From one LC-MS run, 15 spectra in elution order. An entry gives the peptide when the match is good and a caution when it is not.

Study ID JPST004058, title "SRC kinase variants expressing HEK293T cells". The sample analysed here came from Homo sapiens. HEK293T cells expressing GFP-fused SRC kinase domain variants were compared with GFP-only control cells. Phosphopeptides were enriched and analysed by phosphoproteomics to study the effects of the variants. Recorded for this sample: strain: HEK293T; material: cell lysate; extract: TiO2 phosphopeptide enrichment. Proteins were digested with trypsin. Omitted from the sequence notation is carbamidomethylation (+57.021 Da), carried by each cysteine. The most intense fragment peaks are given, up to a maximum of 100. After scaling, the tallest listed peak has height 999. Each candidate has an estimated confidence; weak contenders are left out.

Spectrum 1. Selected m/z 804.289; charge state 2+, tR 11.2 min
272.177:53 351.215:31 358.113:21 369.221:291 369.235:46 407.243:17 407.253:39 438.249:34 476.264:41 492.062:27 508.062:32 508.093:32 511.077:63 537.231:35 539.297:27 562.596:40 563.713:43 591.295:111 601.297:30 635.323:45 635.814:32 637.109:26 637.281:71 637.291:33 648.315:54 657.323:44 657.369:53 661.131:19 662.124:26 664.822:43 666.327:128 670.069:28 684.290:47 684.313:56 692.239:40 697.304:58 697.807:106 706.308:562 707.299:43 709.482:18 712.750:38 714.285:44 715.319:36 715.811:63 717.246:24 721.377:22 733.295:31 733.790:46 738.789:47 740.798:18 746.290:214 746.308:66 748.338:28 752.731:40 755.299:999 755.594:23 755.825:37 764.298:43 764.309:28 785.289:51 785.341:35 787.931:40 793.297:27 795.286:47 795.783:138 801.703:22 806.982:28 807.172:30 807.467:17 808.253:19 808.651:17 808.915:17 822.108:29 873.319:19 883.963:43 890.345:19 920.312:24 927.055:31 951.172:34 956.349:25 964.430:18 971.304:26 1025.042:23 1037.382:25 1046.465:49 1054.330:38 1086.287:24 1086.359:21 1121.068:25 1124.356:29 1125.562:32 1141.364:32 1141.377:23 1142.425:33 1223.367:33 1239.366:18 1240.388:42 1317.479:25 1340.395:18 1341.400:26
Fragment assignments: [(369.221, "y(3)"), (637.281, "y(5)"), (1086.287, "y(8)"), (407.253, "b(3)"), (971.304, "b(7)"), (1239.366, "b(9)"), (351.215, "y(3)-H2O"), (438.249, "y(4)-H3PO4"), (539.297, "y(5)-H3PO4"), (1240.388, "y(10)-H3PO4"), (591.295, "b(5)-H3PO4"), (873.319, "b(7)-H3PO4"), (1054.330, "b(8)-H2O"), (1141.377, "b(9)-H3PO4"), (755.299, "prec-H3PO4²⁺"), (795.286, "prec-H2O²⁺"), (795.783, "prec-NH3²⁺")]
Rank 1: IRHDS(ph)S(ph)DTS(ph)PPR, probability 0.95
Modifications: phosphorylation on S5, phosphorylation on S6 and phosphorylation on S9
Cleavages seen: 4 of 11
From protein: BUD13 homolog (BUD13, Q9BRD0)
Protein positions: 180-191
Organism: Homo sapiens

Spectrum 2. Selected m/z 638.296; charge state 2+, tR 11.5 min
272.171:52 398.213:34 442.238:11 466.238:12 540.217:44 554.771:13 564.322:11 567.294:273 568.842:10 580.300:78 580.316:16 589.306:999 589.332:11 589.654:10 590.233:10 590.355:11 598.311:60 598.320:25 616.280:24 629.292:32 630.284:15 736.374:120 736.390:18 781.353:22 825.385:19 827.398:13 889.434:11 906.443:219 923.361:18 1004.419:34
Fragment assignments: [(272.171, "y(2)"), (540.217, "y(4)"), (923.361, "y(9)"), (564.322, "b(6)"), (736.374, "b(8)"), (1004.419, "b(10)"), (442.238, "y(4)-H3PO4"), (825.385, "y(9)-H3PO4"), (906.443, "b(10)-H3PO4"), (589.306, "prec-H3PO4²⁺"), (629.292, "prec-H2O²⁺")]
Rank 1: PVRPGGGDTS(ph)PR, probability 0.75

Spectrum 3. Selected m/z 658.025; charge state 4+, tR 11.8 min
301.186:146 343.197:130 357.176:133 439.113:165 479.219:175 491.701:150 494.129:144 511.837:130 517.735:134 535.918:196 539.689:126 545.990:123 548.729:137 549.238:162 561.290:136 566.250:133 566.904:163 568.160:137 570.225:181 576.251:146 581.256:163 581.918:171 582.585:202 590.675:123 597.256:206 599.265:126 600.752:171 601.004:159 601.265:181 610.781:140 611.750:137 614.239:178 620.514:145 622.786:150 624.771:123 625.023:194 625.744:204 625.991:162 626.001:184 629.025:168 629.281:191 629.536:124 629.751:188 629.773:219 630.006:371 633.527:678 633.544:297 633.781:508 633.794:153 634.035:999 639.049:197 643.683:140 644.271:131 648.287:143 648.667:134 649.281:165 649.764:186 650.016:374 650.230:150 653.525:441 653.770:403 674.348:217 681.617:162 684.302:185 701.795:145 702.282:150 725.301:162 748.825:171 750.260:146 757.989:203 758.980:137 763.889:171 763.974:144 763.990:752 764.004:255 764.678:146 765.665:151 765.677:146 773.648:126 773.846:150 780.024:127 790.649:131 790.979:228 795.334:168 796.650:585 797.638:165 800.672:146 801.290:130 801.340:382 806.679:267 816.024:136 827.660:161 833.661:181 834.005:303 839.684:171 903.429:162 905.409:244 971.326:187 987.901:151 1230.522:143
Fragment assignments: no assignments
Rank 1: no peptide assigned

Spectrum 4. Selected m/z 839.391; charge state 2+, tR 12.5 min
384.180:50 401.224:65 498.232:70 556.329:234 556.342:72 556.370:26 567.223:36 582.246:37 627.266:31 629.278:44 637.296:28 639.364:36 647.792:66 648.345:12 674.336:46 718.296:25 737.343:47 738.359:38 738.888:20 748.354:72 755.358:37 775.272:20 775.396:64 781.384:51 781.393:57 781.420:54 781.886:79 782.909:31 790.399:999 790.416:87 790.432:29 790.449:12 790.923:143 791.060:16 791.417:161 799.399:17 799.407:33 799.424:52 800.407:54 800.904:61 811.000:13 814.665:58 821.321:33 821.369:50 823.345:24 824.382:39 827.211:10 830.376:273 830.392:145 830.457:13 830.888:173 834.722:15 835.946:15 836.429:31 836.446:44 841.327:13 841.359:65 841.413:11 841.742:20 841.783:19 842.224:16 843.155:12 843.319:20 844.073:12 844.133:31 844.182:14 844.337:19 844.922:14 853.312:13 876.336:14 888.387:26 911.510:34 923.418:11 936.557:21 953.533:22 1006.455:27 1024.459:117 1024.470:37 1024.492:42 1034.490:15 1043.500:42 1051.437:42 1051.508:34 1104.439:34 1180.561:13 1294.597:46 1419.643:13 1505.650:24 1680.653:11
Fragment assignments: [(556.329, "y(4)"), (737.343, "y(5)"), (836.429, "y(6)"), (1051.508, "y(8)"), (1180.561, "y(9)"), (1294.597, "y(10)"), (647.792, "y(10)²⁺"), (498.232, "b(5)"), (627.266, "b(6)"), (639.364, "y(5)-H3PO4"), (953.533, "y(8)-H3PO4"), (1034.490, "y(8)-NH3"), (923.418, "b(9)-H2O"), (1024.470, "b(10)-H3PO4"), (1104.439, "b(10)-H2O"), (790.399, "prec-H3PO4²⁺"), (830.376, "prec-H2O²⁺"), (830.888, "prec-NH3²⁺")]
Rank 1: SPQANEQSVT(ph)PQRR, probability 0.65

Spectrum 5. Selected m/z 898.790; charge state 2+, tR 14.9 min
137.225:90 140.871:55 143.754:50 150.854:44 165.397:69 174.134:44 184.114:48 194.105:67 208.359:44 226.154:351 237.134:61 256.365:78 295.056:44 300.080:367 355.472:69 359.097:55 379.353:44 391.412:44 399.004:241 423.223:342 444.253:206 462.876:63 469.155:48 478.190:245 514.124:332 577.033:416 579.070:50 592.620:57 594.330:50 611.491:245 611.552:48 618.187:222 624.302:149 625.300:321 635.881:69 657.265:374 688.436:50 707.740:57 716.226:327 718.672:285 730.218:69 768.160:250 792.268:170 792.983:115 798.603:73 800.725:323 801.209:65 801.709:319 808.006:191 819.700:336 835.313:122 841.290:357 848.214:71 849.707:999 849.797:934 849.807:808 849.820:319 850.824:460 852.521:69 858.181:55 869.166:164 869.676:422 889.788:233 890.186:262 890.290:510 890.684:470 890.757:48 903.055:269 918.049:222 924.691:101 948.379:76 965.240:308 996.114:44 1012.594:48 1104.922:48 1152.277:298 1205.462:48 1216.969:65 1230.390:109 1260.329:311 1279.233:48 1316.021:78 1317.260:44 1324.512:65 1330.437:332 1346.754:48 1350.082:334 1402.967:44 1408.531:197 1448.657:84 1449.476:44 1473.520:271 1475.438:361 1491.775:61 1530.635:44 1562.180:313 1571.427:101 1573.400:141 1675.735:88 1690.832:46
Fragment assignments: no assignments
Rank 1: no confident match

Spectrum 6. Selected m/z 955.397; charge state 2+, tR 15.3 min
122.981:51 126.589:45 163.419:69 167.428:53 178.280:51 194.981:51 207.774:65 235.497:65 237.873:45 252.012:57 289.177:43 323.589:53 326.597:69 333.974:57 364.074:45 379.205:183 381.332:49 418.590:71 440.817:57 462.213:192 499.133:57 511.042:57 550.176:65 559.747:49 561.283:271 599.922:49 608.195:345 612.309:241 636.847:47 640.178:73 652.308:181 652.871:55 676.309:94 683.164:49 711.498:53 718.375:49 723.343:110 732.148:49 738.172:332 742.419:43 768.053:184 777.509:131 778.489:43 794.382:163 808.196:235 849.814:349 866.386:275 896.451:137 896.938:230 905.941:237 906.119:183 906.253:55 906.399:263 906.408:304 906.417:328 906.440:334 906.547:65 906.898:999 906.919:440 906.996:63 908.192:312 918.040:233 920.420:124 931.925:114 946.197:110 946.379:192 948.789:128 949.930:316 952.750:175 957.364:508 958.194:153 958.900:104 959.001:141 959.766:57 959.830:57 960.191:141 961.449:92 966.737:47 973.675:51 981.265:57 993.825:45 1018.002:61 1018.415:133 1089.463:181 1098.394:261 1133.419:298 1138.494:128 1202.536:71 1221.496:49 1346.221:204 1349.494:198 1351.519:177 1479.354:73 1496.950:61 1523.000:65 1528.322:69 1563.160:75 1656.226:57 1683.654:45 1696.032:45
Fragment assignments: [(462.213, "y(4)"), (561.283, "y(5)"), (676.309, "y(6)"), (379.205, "b(3)"), (723.343, "b(6)"), (794.382, "b(7)"), (1018.415, "b(9)"), (1133.419, "b(10)"), (1349.494, "b(12)"), (1098.394, "y(10)-H2O"), (1089.463, "y(11)-H3PO4"), (920.420, "b(9)-H3PO4"), (906.408, "prec-H3PO4²⁺"), (946.379, "prec-H2O²⁺")]
Rank 1: HLQESQAGS(ph)DTDVEEGK, probability 0.95
Modifications: phosphorylation on S9
Cleavages seen: 8 of 16
From protein: Mediator of DNA damage checkpoint protein 1 (MDC1, Q14676)
Protein positions: 368-384
Organism: Homo sapiens
Peptide ends: one end was not made by the enzyme

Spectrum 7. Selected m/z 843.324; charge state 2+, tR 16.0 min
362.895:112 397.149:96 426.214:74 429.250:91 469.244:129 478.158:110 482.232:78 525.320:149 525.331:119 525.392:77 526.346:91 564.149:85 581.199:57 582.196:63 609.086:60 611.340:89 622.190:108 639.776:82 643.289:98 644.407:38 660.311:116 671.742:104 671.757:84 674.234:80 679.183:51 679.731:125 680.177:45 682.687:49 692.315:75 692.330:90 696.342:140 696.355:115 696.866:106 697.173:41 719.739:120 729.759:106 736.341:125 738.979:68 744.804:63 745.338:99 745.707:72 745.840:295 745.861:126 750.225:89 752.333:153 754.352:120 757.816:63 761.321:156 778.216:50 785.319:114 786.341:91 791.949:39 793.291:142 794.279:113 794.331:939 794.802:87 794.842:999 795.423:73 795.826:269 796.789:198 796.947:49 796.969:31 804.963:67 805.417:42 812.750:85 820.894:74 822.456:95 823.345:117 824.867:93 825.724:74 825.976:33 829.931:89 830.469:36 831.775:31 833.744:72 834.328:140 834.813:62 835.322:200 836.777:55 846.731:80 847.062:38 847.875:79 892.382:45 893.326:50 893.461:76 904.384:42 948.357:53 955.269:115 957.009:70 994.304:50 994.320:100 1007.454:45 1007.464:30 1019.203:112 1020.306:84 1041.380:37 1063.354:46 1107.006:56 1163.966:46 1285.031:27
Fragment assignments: [(525.320, "y(4)"), (692.330, "y(5)"), (805.417, "y(6)"), (1007.464, "y(8)"), (397.149, "b(3)"), (564.149, "b(4)"), (679.183, "b(5)"), (994.320, "b(8)"), (822.456, "y(7)-H3PO4"), (639.776, "y(11)-H3PO4²⁺"), (581.199, "b(5)-H3PO4"), (1063.354, "b(9)-H3PO4"), (794.331, "prec-H3PO4²⁺"), (834.328, "prec-H2O²⁺"), (834.813, "prec-NH3²⁺")]
Rank 1: T(ph)KSS(ph)DSDLS(ph)PPRR, probability 0.50; TKS(ph)S(ph)DSDLS(ph)PPRR, probability 0.05; T(ph)KS(ph)SDSDLS(ph)PPRR, probability 0.05

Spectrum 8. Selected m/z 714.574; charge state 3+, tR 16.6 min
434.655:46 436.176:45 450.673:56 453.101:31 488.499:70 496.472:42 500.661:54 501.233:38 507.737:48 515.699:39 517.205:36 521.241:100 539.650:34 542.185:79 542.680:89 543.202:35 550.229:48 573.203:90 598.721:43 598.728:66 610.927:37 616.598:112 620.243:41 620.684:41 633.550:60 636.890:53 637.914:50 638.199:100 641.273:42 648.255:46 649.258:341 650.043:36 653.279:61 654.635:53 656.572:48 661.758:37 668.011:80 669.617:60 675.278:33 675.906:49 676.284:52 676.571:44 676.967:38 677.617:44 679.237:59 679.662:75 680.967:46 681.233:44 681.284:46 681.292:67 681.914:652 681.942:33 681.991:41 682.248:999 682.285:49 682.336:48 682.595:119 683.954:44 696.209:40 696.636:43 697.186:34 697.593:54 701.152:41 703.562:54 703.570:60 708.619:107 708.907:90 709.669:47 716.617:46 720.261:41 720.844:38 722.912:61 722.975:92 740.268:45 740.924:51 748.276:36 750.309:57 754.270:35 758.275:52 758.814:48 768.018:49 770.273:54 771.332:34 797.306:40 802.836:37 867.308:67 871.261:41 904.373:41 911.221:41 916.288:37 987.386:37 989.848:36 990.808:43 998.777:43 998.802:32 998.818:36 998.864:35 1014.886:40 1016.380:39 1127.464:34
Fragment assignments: no assignments
Rank 1: no reliable match

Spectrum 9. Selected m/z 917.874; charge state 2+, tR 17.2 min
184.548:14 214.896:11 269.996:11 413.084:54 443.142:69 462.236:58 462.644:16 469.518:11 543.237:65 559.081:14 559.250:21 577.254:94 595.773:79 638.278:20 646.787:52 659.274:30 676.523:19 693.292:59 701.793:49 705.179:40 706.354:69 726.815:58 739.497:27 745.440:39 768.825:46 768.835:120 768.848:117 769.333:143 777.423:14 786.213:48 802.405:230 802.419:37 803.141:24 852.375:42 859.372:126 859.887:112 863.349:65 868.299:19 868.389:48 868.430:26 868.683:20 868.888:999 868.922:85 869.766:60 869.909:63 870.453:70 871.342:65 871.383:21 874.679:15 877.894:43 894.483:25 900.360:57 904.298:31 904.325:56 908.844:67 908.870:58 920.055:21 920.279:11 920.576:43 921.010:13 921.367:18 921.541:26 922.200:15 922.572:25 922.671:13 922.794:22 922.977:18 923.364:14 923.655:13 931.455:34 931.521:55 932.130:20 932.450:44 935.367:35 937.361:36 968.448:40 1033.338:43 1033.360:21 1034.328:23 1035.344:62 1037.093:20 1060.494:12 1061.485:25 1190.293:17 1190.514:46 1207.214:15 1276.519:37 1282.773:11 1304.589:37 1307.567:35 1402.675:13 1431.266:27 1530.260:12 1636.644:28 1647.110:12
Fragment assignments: [(462.236, "y(4)"), (577.254, "y(5)"), (802.405, "y(7)"), (931.455, "y(8)"), (1060.494, "y(9)"), (904.298, "b(7)"), (1033.338, "b(8)"), (559.250, "y(5)-H2O"), (768.825, "y(13)-H3PO4²⁺"), (935.367, "b(8)-H3PO4"), (638.278, "b(11)-H3PO4²⁺"), (868.888, "prec-H3PO4²⁺"), (908.870, "prec-H2O²⁺")]
Rank 1: TVYS(ph)DEEEPKDESAR, probability 0.40

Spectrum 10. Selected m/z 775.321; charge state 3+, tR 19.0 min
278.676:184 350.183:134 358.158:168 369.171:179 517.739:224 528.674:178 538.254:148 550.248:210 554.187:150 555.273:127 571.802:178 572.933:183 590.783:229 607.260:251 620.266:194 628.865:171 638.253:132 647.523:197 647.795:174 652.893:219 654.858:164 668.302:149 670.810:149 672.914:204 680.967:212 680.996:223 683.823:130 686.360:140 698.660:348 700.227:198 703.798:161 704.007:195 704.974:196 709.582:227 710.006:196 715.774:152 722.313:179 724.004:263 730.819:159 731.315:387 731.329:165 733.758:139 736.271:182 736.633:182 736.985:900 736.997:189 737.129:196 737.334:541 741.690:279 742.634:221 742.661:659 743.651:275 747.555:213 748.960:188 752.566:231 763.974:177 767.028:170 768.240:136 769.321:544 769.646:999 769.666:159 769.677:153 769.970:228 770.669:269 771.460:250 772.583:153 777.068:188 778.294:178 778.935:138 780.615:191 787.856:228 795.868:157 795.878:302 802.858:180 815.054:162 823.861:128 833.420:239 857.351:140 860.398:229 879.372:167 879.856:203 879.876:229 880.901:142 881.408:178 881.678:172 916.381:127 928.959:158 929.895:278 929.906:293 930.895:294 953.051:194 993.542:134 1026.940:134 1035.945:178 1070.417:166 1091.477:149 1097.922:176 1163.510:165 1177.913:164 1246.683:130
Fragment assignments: [(737.334, "y(5)"), (369.171, "y(5)²⁺"), (590.783, "y(9)²⁺"), (647.795, "y(10)²⁺"), (795.868, "y(13)²⁺"), (879.372, "y(14)²⁺"), (929.895, "y(15)²⁺"), (517.739, "y(8)-NH3²⁺"), (1163.510, "y(9)-NH3"), (880.901, "y(15)-H3PO4²⁺"), (742.661, "prec-H3PO4³⁺"), (769.321, "prec-H2O³⁺"), (769.646, "prec-NH3³⁺"), (879.876, "y(14)²⁺ isotope"), (881.408, "y(15)-H3PO4²⁺ isotope")]
Rank 1: QGS(ph)ITS(ph)PQANEQSVT(ph)PQRR, probability 0.30; QGS(ph)ITS(ph)PQANEQS(ph)VTPQRR, probability 0.15

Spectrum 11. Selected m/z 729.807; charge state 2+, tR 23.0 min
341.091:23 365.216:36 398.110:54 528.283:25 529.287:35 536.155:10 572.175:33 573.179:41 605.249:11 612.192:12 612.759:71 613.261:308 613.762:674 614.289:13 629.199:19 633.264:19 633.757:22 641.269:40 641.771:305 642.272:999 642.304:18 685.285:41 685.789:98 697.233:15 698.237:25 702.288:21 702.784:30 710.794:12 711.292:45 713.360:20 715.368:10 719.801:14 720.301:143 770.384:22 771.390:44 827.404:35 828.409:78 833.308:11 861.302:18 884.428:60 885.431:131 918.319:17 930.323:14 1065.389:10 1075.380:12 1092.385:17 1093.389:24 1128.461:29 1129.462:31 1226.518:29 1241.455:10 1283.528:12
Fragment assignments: [(1093.389, "b(10)"), (1075.380, "b(10)-H2O")]
Rank 1: M(ox)LSGGFGYS(ph)PFLS, probability 0.30; M(ox)LS(ph)GGFGYSPFLS, probability 0.05

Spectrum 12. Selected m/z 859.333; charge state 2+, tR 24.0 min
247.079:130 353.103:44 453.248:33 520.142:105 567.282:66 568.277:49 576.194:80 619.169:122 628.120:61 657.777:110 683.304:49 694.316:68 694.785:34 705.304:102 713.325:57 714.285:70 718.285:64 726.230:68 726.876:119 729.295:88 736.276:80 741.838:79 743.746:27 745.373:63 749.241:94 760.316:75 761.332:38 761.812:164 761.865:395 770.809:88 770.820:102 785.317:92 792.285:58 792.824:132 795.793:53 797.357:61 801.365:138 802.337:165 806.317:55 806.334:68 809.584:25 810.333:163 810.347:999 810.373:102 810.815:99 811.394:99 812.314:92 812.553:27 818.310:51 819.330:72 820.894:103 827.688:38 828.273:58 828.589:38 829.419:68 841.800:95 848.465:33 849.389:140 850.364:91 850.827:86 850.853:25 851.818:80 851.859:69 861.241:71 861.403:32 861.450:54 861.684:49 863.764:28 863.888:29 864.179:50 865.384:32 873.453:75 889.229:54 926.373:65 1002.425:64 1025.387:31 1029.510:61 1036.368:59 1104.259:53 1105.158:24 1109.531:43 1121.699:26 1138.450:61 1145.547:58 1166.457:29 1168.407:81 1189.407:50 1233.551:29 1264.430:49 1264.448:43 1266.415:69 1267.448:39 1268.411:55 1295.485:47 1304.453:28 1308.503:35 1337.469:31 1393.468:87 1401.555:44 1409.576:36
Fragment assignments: [(567.282, "y(5)"), (926.373, "y(8)"), (1264.430, "y(11)"), (1393.468, "y(12)"), (810.815, "y(14)²⁺"), (792.285, "b(7)"), (1036.368, "b(9)"), (1266.415, "b(11)"), (1337.469, "b(12)"), (1166.457, "y(11)-H3PO4"), (1295.485, "y(12)-H3PO4"), (761.812, "y(14)-H3PO4²⁺"), (694.316, "b(7)-H3PO4"), (810.347, "prec-H3PO4²⁺"), (850.827, "prec-NH3²⁺")]
Rank 1: PNIES(ph)GNEDDDASFK, probability 0.75

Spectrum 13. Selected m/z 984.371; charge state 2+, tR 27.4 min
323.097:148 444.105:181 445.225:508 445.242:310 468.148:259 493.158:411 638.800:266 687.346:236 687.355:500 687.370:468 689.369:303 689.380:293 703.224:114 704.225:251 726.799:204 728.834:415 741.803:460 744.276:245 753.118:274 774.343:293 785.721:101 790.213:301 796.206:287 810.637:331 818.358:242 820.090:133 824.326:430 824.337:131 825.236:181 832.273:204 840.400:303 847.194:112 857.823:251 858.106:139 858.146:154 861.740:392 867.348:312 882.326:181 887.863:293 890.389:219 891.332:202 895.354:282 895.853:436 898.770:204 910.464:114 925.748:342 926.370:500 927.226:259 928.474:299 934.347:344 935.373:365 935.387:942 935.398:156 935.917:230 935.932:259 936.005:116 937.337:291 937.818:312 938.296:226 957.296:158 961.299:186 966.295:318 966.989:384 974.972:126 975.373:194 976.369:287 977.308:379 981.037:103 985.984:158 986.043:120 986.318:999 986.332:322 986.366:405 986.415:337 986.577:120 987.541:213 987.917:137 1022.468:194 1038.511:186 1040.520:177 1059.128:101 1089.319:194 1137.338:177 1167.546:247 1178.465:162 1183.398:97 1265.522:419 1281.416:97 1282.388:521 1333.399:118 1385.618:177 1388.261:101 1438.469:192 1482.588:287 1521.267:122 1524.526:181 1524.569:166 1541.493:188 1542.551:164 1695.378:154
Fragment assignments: [(323.097, "y(3)"), (703.224, "y(6)"), (832.273, "y(7)"), (1281.416, "y(11)"), (1524.526, "y(13)"), (891.332, "y(16)²⁺"), (687.355, "b(6)"), (1265.522, "b(11)"), (1482.588, "b(13)"), (741.803, "b(13)²⁺"), (895.354, "b(16)²⁺"), (468.148, "y(4)-H2O"), (1183.398, "y(11)-H3PO4"), (882.326, "y(16)-H2O²⁺"), (910.464, "b(9)-H3PO4"), (1038.511, "b(10)-H3PO4"), (1167.546, "b(11)-H3PO4"), (774.343, "b(14)-H3PO4²⁺"), (857.823, "b(15)-H2O²⁺"), (935.387, "prec-H3PO4²⁺"), (975.373, "prec-H2O²⁺"), (895.853, "b(16)²⁺ isotope")]
Rank 1: WSVASRPGS(ph)QEGCYSGC, probability 0.95
Modifications: phosphorylation on S9
Cleavages seen: 8 of 16
From protein: Afadin- and alpha-actinin-binding protein (SSX2IP, Q9Y2D8)
Protein positions: 583-599
Organism: Homo sapiens
Peptide ends: one end was not made by the enzyme

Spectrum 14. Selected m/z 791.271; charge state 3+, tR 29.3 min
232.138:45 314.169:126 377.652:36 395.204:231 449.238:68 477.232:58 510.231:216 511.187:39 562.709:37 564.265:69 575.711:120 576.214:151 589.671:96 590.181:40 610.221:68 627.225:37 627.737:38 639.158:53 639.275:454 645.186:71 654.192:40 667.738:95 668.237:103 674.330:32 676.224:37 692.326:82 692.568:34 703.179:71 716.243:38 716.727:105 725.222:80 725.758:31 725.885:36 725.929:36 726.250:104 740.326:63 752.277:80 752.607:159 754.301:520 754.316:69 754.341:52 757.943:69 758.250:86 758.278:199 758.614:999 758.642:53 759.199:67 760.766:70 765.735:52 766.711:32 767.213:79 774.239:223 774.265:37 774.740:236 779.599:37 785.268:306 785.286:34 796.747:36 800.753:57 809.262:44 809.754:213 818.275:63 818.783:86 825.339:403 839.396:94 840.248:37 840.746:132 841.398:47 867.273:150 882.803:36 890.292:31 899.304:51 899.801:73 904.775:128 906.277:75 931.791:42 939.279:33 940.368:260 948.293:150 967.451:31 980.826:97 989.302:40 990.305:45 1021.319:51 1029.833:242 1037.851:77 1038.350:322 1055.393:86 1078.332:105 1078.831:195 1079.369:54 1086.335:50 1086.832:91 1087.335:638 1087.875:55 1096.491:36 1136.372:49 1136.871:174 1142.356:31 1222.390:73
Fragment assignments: no assignments
Rank 1: unidentified

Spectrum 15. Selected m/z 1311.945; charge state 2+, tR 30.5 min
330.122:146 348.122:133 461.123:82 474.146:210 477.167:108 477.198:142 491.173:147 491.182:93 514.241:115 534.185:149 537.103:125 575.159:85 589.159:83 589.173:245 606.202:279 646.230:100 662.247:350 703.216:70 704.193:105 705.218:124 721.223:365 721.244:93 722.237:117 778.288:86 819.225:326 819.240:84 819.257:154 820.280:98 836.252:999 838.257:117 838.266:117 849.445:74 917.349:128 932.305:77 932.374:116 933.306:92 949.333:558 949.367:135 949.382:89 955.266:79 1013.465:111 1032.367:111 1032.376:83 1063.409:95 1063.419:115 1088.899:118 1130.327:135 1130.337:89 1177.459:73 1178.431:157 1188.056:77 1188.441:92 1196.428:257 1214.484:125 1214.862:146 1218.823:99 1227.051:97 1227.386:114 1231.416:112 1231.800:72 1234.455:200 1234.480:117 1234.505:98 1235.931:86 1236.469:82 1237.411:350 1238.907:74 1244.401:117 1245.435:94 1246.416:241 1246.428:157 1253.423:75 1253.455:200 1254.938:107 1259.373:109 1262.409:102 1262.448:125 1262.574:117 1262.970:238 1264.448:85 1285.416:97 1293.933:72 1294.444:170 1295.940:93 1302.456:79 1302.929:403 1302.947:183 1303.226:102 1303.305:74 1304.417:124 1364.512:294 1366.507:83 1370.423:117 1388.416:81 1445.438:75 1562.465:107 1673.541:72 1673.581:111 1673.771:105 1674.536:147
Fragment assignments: [(1063.409, "y(9)"), (1178.431, "y(10)"), (1364.512, "y(12)"), (348.122, "b(3)"), (477.167, "b(4)"), (534.185, "b(5)"), (662.247, "b(7)"), (1130.337, "b(11)"), (1259.373, "b(12)"), (1388.416, "b(13)"), (1445.438, "b(14)"), (1673.541, "b(16)"), (474.146, "y(4)-H2O"), (589.173, "y(5)-H2O"), (704.193, "y(6)-H2O"), (819.225, "y(7)-H2O"), (932.305, "y(8)-H2O"), (933.306, "y(8)-NH3"), (1032.367, "b(11)-H3PO4"), (1370.423, "b(13)-H2O"), (1302.929, "prec-H2O²⁺")]
Rank 1: MESEGGADDS(ph)AEEGDLLDDDDNED, probability 0.90
Modifications: phosphorylation on S10
Cleavages seen: 10 of 23
From protein: Heterogeneous nuclear ribonucleoproteins C1/C2 (HNRNPC, P07910)
Protein positions: 251-274
Organism: Homo sapiens
Peptide ends: one end was not made by the enzyme